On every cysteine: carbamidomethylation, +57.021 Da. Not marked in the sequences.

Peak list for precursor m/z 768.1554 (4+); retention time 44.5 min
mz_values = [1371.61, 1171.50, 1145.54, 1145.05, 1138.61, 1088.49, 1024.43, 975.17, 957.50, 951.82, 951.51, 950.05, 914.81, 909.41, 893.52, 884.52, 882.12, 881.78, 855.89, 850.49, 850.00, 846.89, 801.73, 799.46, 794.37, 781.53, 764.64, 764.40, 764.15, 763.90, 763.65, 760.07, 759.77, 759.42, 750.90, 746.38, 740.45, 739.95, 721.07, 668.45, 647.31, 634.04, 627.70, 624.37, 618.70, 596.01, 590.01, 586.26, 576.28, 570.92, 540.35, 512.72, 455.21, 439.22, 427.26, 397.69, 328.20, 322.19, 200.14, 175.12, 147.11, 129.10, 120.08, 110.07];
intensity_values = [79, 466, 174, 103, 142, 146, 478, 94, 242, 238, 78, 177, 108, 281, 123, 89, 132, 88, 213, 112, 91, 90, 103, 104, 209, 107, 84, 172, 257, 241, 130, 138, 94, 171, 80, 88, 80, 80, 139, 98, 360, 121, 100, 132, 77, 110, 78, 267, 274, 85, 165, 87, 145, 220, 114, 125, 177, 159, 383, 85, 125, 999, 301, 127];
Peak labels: 147.11 y1 +K, 439.22 y3 +YE, 576.28 y4 +H, 647.31 y5 +A, 794.37 y6 +F, 397.69 y6^2, 909.41 y7 +D, 455.21 y7^2, 1024.43 y8 +D, 512.72 y8^2, 1171.50 y9 +F, 586.26 y9^2, 1371.61 y11 +SI, 855.89 y14^2 +HTT, 570.92 y14^3, 1088.49 y18^2, 1145.05 y19^2 +I, 881.78 y22^3 +LKI, 914.81 y23^3 +V, 957.50 y24^3 +Q, 200.14 b2 +AK, 328.20 b3 +Q, 427.26 b4 +V, 540.35 b5 +L, 668.45 b6 +K, 781.53 b7 +I, 850.00 b15^2, 893.52 b16^2 +S, 596.01 b16^3, 950.05 b17^2 +I, 721.07 b19^3 +FD, 1138.61 b20^2 +D, 759.42 b20^3, 975.17 b25^3, 129.10 y1-18, 846.89 y14-18^2, 739.95 b13-18^2, 763.65 precursor-18^4, 763.90 precursor-17^4, 110.07 immonium H, 120.08 immonium F, 740.45 b13-18^2+i, 764.15 precursor-17^4+i, 850.49 b15^2+i, 1145.54 y19^2+i
Peptide candidates: {"AKQVLKIISSYKHTTSIFDDFAHYEK": 0.99}
PTMs: none; Theoretical neutral mass: 3068.5971 Da; Mass error: -1.5 ppm; Backbone bonds with an ion: 18 of 25; Source protein: YTH domain-containing family protein 1 (YTHDF1, Q9BYJ9); Location: 516-541

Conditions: The sample originates from Homo sapiens. The enzyme used for digestion was trypsin. The data were collected using HCD fragmentation.